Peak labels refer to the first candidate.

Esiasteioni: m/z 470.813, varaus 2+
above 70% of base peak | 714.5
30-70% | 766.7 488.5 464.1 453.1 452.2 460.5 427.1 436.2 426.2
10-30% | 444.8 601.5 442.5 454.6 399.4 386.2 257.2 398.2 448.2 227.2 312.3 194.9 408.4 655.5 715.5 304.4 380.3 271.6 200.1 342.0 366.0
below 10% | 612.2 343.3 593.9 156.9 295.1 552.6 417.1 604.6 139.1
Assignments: 304.4 -> y2+ +ER, 417.1 -> y3+ +L, 488.5 -> y4+ +A, 601.5 -> y5+ +L, 714.5 -> y6+ +I, 227.2 -> b2+ +LL, 766.7 -> b7+, 399.4 -> y3-H2O+, 312.3 -> a3+, 715.5 -> y6+ M+1
Top hit: LLILALER, probability 0.90
Mods: none | Molecular formula: C44H81N11O11 | Monoisotopic mass: 939.6117 Da | Share of listed intensity explained: 36% | Cleavages seen: 6 of 7 | Observed mass: 939.611 Da

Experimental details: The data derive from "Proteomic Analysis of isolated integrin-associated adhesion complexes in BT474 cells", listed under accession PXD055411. The sample was taken from Homo sapiens. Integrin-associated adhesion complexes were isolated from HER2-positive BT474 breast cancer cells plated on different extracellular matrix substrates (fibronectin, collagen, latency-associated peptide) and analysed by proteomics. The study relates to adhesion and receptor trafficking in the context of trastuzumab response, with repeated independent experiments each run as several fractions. The sample: strain: BT474; material: isolated integrin-associated adhesion complexes. The mass spectrometer was LTQ FT. Low-resolution MS/MS; allow 0.5 m/z on fragment masses.